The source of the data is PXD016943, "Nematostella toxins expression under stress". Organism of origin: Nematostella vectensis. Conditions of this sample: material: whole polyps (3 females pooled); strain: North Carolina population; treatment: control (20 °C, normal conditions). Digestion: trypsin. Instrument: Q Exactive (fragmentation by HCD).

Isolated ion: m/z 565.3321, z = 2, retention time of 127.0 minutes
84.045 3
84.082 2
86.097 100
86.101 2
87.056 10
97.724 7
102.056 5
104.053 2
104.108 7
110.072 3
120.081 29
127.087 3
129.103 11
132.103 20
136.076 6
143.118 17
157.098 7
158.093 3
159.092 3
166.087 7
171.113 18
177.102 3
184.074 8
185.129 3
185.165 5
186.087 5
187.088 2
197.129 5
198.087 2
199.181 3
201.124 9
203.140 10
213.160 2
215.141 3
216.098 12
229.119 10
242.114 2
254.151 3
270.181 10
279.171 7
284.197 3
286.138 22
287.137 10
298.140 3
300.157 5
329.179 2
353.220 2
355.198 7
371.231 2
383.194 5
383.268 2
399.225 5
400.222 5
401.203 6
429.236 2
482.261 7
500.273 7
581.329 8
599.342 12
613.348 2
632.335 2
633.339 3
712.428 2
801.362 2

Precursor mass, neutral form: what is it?
M = (m/z − 1.00728) × 2 = 1128.650 Da.

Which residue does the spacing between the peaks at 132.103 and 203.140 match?
That is a gap of 71.037, so it matches alanine (A) (residue mass 71.037).

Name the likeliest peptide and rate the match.
VALDTVITNAL
P(correct): 0.99

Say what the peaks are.
86.097,immonium L/I
132.103,y1
171.113,b2
143.118,a2
216.098,internal-TN
599.342,b6
203.140,y2
287.137,internal-TNA
87.056,immonium N
229.119,internal-LD
201.124,internal-TV
581.329,b6-H2O
482.261,b5-H2O
500.273,b5
401.203,y4-NH3
400.222,y4-H2O
300.157,y3-NH3
186.087,internal-NA
197.129,internal-IT-H2O
399.225,b4
185.165,internal-VI-CO
185.129,y2-H2O
284.197,b3
215.141,internal-IT
158.093,internal-NA-CO
198.087,internal-TN-H2O
213.160,internal-VI
712.428,b7
429.236,internal-LDTV
371.231,a4

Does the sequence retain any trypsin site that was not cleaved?
None were missed.